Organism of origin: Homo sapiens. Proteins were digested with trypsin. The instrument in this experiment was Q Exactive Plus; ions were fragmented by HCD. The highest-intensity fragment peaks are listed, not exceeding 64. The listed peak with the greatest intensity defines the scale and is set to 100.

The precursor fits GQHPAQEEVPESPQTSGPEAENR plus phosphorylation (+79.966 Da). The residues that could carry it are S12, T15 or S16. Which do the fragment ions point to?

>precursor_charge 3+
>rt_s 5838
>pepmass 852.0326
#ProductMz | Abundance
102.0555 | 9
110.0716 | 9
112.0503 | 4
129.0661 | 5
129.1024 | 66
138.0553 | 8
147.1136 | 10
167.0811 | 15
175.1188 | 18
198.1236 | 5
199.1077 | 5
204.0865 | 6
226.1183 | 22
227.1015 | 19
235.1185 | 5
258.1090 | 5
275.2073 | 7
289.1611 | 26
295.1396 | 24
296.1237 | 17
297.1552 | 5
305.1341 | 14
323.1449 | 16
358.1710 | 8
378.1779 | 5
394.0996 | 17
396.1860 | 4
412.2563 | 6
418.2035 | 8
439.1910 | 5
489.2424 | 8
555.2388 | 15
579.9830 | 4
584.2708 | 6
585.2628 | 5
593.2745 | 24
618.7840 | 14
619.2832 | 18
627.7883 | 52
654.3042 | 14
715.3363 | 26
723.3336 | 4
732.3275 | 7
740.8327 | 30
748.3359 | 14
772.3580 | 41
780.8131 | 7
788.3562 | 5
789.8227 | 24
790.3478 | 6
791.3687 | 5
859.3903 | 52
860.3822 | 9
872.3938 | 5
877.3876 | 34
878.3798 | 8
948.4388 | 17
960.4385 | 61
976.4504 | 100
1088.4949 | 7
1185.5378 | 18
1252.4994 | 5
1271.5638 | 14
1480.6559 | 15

The residue carrying it is S12: GQHPAQEEVPES[+79.9663]PQTSGPEAENR. Putting the modification on S12 matches y11²⁺ at 593.2745, y9 at 960.4385 and y10 at 1088.4949; putting it on T15 does not. Supporting ion data: y11²⁺ at 593.2745, y8 at 859.3903 and y9 at 960.4385. Fit: S12, not S16.

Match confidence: very strong
Peak assignments:
  102.0555 immonium E
  110.0716 immonium H
  175.1188 y1
  198.1236 internal-PQ-CO
  199.1077 internal-PE-CO
  226.1183 internal-PQ
  227.1015 internal-PE
  235.1185 internal-HP
  258.1090 internal-QE
  289.1611 y2
  297.1552 internal-PAQ
  305.1341 b3-H2O
  323.1449 b3
  358.1710 y6²⁺
  394.0996 internal-PES[+79.9663]
  418.2035 y3
  439.1910 b8²⁺
  489.2424 y4
  555.2388 internal-PAQEE
  584.2708 y11-H2O²⁺
  593.2745 y11²⁺
  627.7883 y12-H3PO4²⁺
  654.3042 internal-PAQEEV
  715.3363 y6
  740.8327 y14-H3PO4²⁺
  748.3359 b7
  772.3580 y7
  780.8131 y14-H2O²⁺
  789.8227 y14²⁺
  859.3903 y8
  877.3876 b8
  960.4385 y9
  976.4504 b9
  1088.4949 y10
  1185.5378 y11
  1271.5638 b12-H3PO4
  1480.6559 y14-H3PO4